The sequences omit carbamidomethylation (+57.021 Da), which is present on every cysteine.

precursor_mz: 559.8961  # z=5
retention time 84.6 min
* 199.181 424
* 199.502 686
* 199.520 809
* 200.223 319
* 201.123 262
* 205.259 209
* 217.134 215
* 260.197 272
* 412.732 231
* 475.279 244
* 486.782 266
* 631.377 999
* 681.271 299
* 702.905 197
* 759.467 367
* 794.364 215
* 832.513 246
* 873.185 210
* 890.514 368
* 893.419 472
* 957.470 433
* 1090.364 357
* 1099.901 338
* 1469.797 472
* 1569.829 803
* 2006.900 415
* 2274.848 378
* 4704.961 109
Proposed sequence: NHEHYLVNPFGLLYHEITASSLIK
Chance of being right: 60%
Next best: none of these 40%
Measured neutral mass: 2794.444 Da
Peak labels: 260.20 (y2+), 681.27 (b5+), 794.36 (b6+), 832.51 (y8+), 893.42 (b7+)

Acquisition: Taxon: Schistosoma mansoni. Experimental condition: material: esophageal fragment; time: adult, 45 days after mouse infection. Proteolysis: trypsin.